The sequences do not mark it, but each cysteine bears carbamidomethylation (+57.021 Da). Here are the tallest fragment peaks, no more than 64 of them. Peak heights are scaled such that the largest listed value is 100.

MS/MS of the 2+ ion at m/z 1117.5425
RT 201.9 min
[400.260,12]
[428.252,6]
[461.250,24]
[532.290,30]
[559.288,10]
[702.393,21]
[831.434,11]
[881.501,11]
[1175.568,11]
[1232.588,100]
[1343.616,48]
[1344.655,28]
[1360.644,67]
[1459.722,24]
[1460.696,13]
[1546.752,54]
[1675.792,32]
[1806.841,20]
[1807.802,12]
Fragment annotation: 1232.588 [y13], 1360.644 [y14], 1546.752 [y16], 1343.616 [y14-17], 1675.792 [y17], 532.290 [y5], 1459.722 [y15], 461.250 [y4], 702.393 [y7], 1806.841 [y18], 1175.568 [y12], 831.434 [y8], 559.288 [b6], 428.252 [b5]
Candidates, best first: {"GLSGLMESVQGGSAEEGLAGWAK": "very high, 99%"}
Modified residues: none | Chemical formula: C95H152N26O34S | Error: +0.9 ppm | Cleavages seen: 11 of 22 | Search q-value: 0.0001 | Taxon: Pseudomonas putida | Order taken from the database: G1-L5, G12-E15, G17-L18, G20-K23

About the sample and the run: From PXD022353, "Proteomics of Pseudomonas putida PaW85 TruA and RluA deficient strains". Species: Pseudomonas putida KT2440. Recorded for this sample: strain: PaW85 (KT2440 isogenic); material: whole cells; genotype: truA deletion; medium: M9 glucose + casamino acids; time: mid-log phase. The peptides come from proteins digested with trypsin. Spectra were acquired on LTQ Orbitrap XL.